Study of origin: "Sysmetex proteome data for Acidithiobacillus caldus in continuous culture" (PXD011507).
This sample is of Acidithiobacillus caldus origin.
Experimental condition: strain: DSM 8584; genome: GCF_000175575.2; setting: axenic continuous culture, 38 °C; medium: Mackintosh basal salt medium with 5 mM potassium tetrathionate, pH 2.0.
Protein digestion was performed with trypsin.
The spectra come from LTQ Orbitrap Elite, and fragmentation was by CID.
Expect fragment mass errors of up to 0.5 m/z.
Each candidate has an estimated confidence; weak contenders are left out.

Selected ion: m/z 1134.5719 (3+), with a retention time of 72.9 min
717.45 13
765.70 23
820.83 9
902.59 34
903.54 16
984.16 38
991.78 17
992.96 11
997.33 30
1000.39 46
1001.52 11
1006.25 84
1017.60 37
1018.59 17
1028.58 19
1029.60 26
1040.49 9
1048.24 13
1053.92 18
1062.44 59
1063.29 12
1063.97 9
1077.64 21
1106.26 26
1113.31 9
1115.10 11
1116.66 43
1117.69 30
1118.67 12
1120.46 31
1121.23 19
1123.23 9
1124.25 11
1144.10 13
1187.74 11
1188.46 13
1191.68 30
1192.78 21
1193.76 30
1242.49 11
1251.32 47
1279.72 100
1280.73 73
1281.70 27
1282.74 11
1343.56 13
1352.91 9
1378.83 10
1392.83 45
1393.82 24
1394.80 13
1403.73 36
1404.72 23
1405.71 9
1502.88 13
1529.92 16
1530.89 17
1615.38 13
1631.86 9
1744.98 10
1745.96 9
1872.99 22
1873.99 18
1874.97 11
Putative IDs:
- (+43.01)-EVVTEVGRDYPDVELQHLYVDNAAMQLVR, 45%
Observed mass: 3400.694 Da
Assigned peaks: 717.45 y6 | 765.70 y13^2+ | 902.59 y8 | 903.54 y8 M+1 | 1000.39 y17^2+ | 1017.60 y9 | 1018.59 y9 M+1 | 1028.58 b9 | 1062.44 b18^2+ | 1077.64 y28^3+ | 1106.26 y19^2+ | 1116.66 y10 | 1117.69 y10 M+1 | 1187.74 y20^2+ | 1191.68 b10 | 1192.78 b10 M+1 | 1279.72 y11 | 1280.73 y11 M+1 | 1378.83 b24^2+ | 1392.83 y12 | 1393.82 y12 M+1 | 1403.73 b12 | 1404.72 b12 M+1 | 1502.88 b13 | 1529.92 y13 | 1530.89 y13 M+1 | 1615.38 y28^2+ | 1631.86 b14 | 1744.98 b15 | 1745.96 b15 M+1 | 1872.99 b16 | 1873.99 b16 M+1